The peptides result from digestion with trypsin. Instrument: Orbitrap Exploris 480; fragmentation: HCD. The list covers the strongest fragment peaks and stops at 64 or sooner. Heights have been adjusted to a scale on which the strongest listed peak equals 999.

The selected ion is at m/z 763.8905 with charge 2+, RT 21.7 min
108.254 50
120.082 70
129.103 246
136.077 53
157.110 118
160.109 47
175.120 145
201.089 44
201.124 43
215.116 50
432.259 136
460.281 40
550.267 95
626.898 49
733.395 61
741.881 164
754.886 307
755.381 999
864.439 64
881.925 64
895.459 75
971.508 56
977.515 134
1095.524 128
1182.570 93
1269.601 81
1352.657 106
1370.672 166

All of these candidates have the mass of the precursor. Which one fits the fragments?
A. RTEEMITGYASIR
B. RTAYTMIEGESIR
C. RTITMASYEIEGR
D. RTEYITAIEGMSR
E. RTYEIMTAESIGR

E, namely RTYEIMTAESIGR. Number of matched b and y ions: 4 for A, 4 for B, 4 for C, 7 for D and 9 for E.

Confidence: 99%
Labelled peaks:
175.12: y1 +R
432.26: y4 +SIG
733.40: y7 +TAE
864.44: y8 +M
977.52: y9 +I
1370.67: y12 +TYE
550.27: b4
1095.52: b9
1182.57: b10 +S
1352.66: b12 +IG
157.11: y1-H2O
215.12: y2-NH3
754.89: precursor-H2O++
755.38: precursor-NH3++
201.09: internal-AE
201.12: internal-SI
136.08: imm(Y)